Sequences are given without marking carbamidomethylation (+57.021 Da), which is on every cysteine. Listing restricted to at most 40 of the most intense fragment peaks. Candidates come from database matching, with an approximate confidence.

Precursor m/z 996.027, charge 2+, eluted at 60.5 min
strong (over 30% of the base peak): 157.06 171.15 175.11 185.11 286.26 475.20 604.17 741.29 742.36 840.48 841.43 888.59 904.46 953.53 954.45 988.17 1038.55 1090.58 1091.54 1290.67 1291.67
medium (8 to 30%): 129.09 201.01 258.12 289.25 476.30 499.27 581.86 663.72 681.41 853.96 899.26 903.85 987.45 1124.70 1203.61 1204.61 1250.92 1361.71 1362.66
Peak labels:
y1	175.11
y2	289.25
y3	475.20
y4	604.17
y5	741.29
y6	840.48
y7	953.53
y8	1090.58
y9	1203.61
y10	1290.67
y11	1361.71
y11++	681.41
y16++	904.46
b2	185.11
b3	286.26
b11	1038.55
b6-H2O	499.27
a3	258.12
a2 or y1-H2O	157.06
y3 isotope	476.30
y5 isotope	742.36
y6 isotope	841.43
y10 isotope	1291.67
y11 isotope	1362.66
Proposed peptide: ALTSSGLASLHLVHEWNR (0.99)
PTMs: none
Chemical formula: C88H139N27O26
Monoisotopic mass: 1990.0385 Da
Matched intensity: 69%
Taxon: Mycolicibacterium smegmatis
Observed mass: 1990.039 Da
Residues whose order the peaks leave open: A1-L2, S4-L7

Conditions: The sample was sourced from Mycolicibacterium smegmatis. The enzyme used for digestion was trypsin. Instrument: Orbitrap Fusion. The fragment scans are low resolution (about ±0.5 m/z).